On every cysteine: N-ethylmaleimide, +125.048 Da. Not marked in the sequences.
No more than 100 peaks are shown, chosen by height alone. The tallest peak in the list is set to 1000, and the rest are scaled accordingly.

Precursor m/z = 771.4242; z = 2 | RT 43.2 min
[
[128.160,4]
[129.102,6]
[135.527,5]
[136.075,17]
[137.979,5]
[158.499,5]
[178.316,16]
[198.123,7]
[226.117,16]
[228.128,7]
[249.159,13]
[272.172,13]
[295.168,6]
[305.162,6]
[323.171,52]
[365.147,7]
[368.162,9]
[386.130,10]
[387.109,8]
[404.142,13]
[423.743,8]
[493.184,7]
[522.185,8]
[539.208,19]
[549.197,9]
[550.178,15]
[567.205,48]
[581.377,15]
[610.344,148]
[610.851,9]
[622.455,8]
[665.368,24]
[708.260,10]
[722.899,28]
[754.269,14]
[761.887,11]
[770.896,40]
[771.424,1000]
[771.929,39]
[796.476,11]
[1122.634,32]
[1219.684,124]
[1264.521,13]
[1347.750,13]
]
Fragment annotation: 272.17 = y2 +PR; 581.38 = y5 +PVL; 796.48 = y7 +SQ; 1122.63 = y10 +PQT; 1219.68 = y11 +P; 610.34 = y11++; 1347.75 = y12 +Q; 722.90 = y13++ +P; 323.17 = b3 +PPQ; 665.37 = y12-H2O++; 305.16 = b3-H2O; 771.42 = precursor++; 198.12 = internal PQ-CO; 226.12 = internal PQ; 610.85 = y11++ isotope; 771.93 = precursor++ isotope
Top candidate: PPQPPQTSQPVLPR (confidence 99%)
PTMs: none
Molecular formula: C69H112N20O20
Monoisotopic mass: 1540.8362 Da
Explained intensity: 82%
Bond coverage: 7 of 13
Measured neutral mass: 1540.834 Da
Order not shown by the fragments: P5-T7, S8-Q9, P10-L12, P13-R14

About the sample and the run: The study covers Yarrowia lipolytica and Rhodotorula toruloides. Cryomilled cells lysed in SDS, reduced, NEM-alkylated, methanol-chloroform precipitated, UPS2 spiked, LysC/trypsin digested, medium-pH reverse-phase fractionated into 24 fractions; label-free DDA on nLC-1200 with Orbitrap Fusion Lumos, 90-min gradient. Proteolysis: trypsin. Fragmentation = HCD.